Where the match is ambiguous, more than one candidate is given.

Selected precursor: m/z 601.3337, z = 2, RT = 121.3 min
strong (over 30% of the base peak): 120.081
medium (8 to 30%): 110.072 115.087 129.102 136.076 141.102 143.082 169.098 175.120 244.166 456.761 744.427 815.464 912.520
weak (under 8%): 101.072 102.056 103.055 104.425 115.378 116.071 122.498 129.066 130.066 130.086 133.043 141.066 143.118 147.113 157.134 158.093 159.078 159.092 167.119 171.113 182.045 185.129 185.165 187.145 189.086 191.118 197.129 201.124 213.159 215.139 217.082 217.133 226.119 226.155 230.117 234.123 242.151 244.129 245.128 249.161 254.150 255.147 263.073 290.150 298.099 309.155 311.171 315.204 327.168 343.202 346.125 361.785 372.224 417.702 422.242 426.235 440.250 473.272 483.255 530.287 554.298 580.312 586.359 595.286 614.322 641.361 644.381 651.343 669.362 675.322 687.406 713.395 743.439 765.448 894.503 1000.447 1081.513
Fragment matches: 147.113 -> y(1) +K, 244.166 -> y(2) +P, 315.204 -> y(3) +A, 372.224 -> y(4) +G, 473.272 -> y(5) +T, 586.359 -> y(6) +L, 687.406 -> y(7) +T, 744.427 -> y(8) +G, 815.464 -> y(9) +A, 912.520 -> y(10) +P, 456.761 -> y(10)++, 143.082 -> b(2) +AA, 290.150 -> b(3) +F, 129.102 -> y(1)-H2O, 130.086 -> y(1)-NH3, 226.155 -> y(2)-H2O, 894.503 -> y(10)-H2O, 115.087 -> a(2), 101.072 -> internal AG-CO, 129.066 -> internal AG, 141.066 -> internal GT-H2O, 141.102 -> internal PA-CO, 159.078 -> internal GT, 169.098 -> internal PA, 187.145 -> internal TL-CO, 197.129 -> internal TL-H2O, 215.139 -> internal TL, 217.133 -> internal FP-CO, 226.119 -> internal PAG, 245.128 -> internal FP, 327.168 -> internal PAGT, 440.250 -> internal PAGTL, 120.081 -> Imm-F
Best hit: AAFPAGTLTGAPK (confidence 0.99)
Molecular formula: C55H88N14O16
Precursor mass error: +2.1 ppm
Intensity explained: 65%
Backbone bonds with an ion: 11 of 12
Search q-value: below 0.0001
Protein: Anthranilate synthase component 1 (trpE, A0ABR4RLE2)
Species: Bordetella bronchiseptica
Residues whose order the peaks leave open: none

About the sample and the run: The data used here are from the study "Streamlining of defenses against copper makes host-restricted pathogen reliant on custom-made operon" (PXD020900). Material from Bordetella bronchiseptica was analysed. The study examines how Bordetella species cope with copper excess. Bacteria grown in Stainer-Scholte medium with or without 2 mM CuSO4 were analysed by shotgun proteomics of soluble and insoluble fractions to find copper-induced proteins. Sample details: material: cells; medium: Stainer-Scholte medium. Proteolytic enzyme: trypsin. The mass spectrometer used for acquisition was Q Exactive.